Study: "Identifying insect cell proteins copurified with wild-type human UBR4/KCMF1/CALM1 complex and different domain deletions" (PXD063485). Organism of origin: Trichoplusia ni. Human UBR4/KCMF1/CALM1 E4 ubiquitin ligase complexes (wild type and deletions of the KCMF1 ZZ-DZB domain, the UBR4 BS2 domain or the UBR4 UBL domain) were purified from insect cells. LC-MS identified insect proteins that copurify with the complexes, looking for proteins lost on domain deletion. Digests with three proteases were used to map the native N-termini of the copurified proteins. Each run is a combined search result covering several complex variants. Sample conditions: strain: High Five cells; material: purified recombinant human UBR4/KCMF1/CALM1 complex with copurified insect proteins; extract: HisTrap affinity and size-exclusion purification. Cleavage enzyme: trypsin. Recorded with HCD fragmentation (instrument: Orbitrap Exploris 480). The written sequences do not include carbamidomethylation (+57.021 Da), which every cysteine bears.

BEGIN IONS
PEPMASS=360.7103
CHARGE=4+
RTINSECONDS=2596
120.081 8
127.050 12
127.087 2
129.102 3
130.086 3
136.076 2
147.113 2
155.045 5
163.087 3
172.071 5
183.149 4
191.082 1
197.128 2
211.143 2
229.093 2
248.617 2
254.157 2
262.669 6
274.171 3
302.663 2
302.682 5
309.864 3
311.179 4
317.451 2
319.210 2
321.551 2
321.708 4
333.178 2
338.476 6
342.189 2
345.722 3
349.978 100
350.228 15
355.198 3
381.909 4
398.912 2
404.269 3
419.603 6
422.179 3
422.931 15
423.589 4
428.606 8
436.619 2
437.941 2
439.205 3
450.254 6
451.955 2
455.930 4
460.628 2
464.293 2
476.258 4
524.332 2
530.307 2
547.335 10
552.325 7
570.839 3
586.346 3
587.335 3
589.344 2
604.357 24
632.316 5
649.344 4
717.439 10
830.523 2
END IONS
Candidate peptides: {"GNGQRPLLGPRFK": "99%"}
Modified residues: none
Molecular formula: C64H106N22O16
Monoisotopic mass: 1438.8157 Da
Mass error: -2.5 ppm
Protein: Bifunctional UDP-N-acetylglucosamine transferase and deubiquitinase ALG13 (LOC113500182, A0A7E5W7U2)
Neutral mass: 1438.812 Da
Stretches of unproven order: G1-N2, Q4-R5, P10-F12
Fragment annotation:
ion	m/z
F immonium	120.081
y1-H2O	129.102
y1-NH3	130.086
y1	147.113
b2-NH3	155.045
b2	172.071
b3	229.093
b5-NH3++	248.617
y4++	274.171
y5++	302.682
y8+++	309.864
internal GQR	342.189
y11+++	423.589
y8++	464.293
y4-NH3	530.307
y4	547.335
y5-NH3	587.335
y5	604.357
y6	717.439
y7	830.523